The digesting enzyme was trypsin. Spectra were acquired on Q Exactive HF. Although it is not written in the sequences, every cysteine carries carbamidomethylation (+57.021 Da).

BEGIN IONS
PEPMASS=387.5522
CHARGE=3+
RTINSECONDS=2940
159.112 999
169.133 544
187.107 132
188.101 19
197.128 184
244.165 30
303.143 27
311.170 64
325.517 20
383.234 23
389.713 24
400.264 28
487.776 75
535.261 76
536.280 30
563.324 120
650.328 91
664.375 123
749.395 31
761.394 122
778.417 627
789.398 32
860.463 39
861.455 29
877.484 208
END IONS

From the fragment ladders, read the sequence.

The precursor at m/z 387.5522, charge 3+, has a neutral mass of 1159.635 Da.

We read the y series from the C-terminus, starting from water plus a proton (19.018):
y2 244.165: +225.147 = tentatively K + P, order unknown
y3 400.264: +156.099 = R
y4 563.324: +163.060 = Y
y5 664.375: +101.051 = T
y6 778.417: +114.042 = N
y7 877.484: +99.067 = V
From the final y ion to the whole peptide (MH+): 283.16 = an unresolved gap

Reading the b ions from the N-terminus, with a proton (1.007) as the start:
b2 187.107: +186.100 = tentatively S + V, order unknown
b4 383.234: +196.127 = tentatively P + V, order unknown
b ion 761.394: +378.160 = an unresolved gap
Mass difference, last b ion to MH+ minus H2O: 381.24 = an unresolved gap

The complement of y 877.484 lies 97.06 from b 187.107: P

From these steps alone: <186.100>PVNTYR<225.147>.

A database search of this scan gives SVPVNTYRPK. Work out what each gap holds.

186.100 = SV (calculated 186.100)
225.147 = PK (calculated 225.148)
Peptide mass: 1159.635 Da (calculated).

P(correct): 99%
Peaks accounted for: [(159.112, "a2"), (169.133, "internal VP-CO"), (187.107, "b2"), (197.128, "internal VP"), (244.165, "y2"), (311.170, "internal PVN"), (325.517, "y8^3"), (383.234, "b4"), (389.713, "y6^2"), (400.264, "y3"), (487.776, "y8^2"), (535.261, "internal NTYR"), (563.324, "y4"), (664.375, "y5"), (761.394, "b7"), (778.417, "y6"), (860.463, "y7-NH3"), (877.484, "y7")]